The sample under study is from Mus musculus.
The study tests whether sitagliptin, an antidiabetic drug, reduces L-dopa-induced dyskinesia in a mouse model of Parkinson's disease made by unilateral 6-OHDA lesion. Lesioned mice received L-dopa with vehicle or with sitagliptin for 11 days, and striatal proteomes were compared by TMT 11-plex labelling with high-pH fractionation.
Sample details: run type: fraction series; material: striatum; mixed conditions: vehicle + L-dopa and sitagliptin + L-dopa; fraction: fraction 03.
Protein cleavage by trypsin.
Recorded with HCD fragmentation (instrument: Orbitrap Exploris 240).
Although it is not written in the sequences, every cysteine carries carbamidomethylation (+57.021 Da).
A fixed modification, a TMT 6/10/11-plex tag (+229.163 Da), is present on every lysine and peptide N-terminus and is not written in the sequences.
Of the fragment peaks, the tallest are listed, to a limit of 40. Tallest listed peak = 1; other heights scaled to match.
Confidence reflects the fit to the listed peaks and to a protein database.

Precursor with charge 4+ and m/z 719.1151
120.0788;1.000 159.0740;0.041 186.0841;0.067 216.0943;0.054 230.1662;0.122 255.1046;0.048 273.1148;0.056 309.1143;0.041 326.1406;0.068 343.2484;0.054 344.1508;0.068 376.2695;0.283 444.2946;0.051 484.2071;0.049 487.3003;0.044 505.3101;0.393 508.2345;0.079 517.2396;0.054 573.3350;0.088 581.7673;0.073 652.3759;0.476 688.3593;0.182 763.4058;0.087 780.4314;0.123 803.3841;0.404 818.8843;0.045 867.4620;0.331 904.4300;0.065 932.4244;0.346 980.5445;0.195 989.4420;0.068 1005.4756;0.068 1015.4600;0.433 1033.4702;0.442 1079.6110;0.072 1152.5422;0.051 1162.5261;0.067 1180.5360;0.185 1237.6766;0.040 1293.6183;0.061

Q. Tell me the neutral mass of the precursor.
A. Subtract 1.00728 from the m/z and multiply the result by 4: 2872.431 Da.

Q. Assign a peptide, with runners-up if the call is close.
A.
* LTEDDETFLSANASAVLSQFEK (very strong, 99%)

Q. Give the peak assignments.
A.
120.0788	immonium F
652.3759	y3
1033.4702	b7
1015.4600	b7-H2O
803.3841	b5
505.3101	y2
932.4244	b6
867.4620	y5
376.2695	y1
980.5445	y6
1180.5360	b8
688.3593	b4
780.4314	y4
230.1662	tag ion
573.3350	b3
763.4058	y4-NH3
1079.6110	y7
1005.4756	a7
344.1508	int. SANA
186.0841	int. AN
1162.5261	b8-H2O
904.4300	a6
1293.6183	b9
273.1148	int. SAN
343.2484	b1
216.0943	int. SQ
1152.5422	a8
444.2946	b2
255.1046	int. SAN-H2O
487.3003	y2-H2O
159.0740	int. SA
1237.6766	y9

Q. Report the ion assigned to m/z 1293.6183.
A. m/z 1293.6183 is labelled b9, which refers to the first 9 residues (LTEDDETFL), charge 1+.

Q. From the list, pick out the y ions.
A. y1, y2, y3, y4, y5, y6, y7 and y9.

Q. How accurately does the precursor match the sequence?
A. Calculated m/z 719.1260 implies an error of -15.1 ppm.

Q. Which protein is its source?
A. Protein LZIC (Lzic, Q8K3C3), residues 145 to 166.